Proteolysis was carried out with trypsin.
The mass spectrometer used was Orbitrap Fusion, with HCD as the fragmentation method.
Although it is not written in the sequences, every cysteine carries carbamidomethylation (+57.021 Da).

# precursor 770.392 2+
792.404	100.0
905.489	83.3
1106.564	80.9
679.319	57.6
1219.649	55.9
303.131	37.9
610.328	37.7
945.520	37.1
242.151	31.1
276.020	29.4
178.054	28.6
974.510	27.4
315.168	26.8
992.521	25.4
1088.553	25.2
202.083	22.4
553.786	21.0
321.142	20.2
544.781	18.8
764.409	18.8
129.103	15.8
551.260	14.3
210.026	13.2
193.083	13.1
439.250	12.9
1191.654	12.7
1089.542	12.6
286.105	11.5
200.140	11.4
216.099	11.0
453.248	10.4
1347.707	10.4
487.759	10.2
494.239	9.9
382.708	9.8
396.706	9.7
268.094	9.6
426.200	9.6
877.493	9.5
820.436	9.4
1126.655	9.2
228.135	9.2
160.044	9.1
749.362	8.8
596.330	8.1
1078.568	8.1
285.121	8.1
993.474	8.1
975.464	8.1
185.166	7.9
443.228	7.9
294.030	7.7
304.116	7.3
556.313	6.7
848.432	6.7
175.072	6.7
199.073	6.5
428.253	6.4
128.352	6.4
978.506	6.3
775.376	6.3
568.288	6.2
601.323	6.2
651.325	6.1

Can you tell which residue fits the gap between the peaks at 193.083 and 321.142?
Subtraction gives 128.059, which matches the residue mass of glutamine (Q) (128.059).

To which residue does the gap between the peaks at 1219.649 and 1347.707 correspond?
The interval measures 128.058 and matches glutamine (Q), residue mass 128.059.

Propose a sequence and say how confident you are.
IQDHGQILSNLQSS
Conf.: very high
Not ruled out: none close

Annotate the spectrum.
* 175.072 = y_2-18
* 193.083 = y_2
* 200.140 = int NL-28
* 202.083 = int SN
* 216.099 = int QS
* 228.135 = int NL
* 242.151 = b_2
* 303.131 = y_3-18
* 304.116 = y_3-17
* 315.168 = int LSN
* 321.142 = y_3
* 396.706 = b_7^2
* 428.253 = int ILSN
* 443.228 = int SNLQ
* 453.248 = b_8^2
* 487.759 = b_9-18^2
* 494.239 = b_4
* 544.781 = b_10-18^2
* 551.260 = b_5
* 553.786 = b_10^2
* 601.323 = b_11-18^2
* 610.328 = b_11^2
* 651.325 = a_6
* 679.319 = b_6
* 764.409 = a_7
* 775.376 = b_7-17
* 792.404 = b_7
* 877.493 = a_8
* 905.489 = b_8
* 974.510 = b_9-18
* 992.521 = b_9
* 1078.568 = a_10
* 1088.553 = b_10-18
* 1089.542 = b_10-17
* 1106.564 = b_10
* 1191.654 = a_11
* 1219.649 = b_11
* 1347.707 = b_12

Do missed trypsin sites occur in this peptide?
No missed cleavages.

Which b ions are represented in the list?
b2, b4, b5, b6, b7, b8, b9, b10, b11 and b12.